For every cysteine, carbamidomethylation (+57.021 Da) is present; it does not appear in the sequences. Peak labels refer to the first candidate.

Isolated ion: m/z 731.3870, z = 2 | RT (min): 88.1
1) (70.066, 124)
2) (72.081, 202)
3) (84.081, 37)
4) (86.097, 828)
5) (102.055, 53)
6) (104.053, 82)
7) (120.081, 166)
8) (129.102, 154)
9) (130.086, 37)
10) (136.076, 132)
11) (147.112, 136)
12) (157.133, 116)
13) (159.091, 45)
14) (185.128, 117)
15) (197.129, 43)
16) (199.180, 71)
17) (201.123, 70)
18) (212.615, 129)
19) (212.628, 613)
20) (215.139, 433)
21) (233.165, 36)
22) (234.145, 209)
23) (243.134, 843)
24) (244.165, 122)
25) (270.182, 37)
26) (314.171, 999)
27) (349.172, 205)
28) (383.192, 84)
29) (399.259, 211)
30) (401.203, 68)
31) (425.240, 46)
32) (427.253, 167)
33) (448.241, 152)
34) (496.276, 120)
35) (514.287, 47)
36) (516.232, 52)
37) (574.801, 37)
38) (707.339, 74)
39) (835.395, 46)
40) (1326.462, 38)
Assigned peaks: 147.11 y1 +K | 234.15 y2 +S | 349.17 y3 +D | 448.24 y4 +V | 707.34 y6 +CV | 835.40 y7 +Q | 574.80 y10++ +LSI | 243.13 b2 +LE | 314.17 b3 +A | 427.25 b4 +L | 514.29 b5 +S | 129.10 y1-H2O | 130.09 y1-NH3 | 496.28 b5-H2O | 215.14 a2 | 399.26 a4 | 157.13 int. AL-CO | 185.13 int. AL | 201.12 int. LS | 401.20 int. EALS | 72.08 imm(V) | 84.08 imm(K-NH3) | 86.10 imm(L/I) | 102.06 imm(E)
Leading candidate: LEALSIQCVVDSK, near certain, 99%
Formula: C62H108N16O22S
Calculated mass: 1460.7545 Da
Mass error: +3.4 ppm
Share of listed intensity explained: 75%
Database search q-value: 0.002
From protein: Glucose-methanol-choline oxidoreductase (CNAG_05258, J9VS38)
Location: 293-305
Organism: Cryptococcus neoformans
Residues whose order the peaks leave open: L1-E2, C8-V9

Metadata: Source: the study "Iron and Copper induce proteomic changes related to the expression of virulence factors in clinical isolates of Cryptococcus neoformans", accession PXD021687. Material from Cryptococcus neoformans VNI was analysed. Cells were broken by bead beating in lysis buffer and the cytoplasmic extract was cleaned on a concentrator gel. Proteins were reduced, alkylated and digested in-gel with trypsin. Label-free nanoLC-MS/MS was run on an EASY-nLC1000 with a Q Exactive HF. Experimental condition: strain: clinical isolate 2807 (VNI); material: cytoplasmic protein extract of yeast cells; medium: minimal medium. The protein sample was treated with trypsin for digestion. Instrument for these spectra: Q Exactive HF.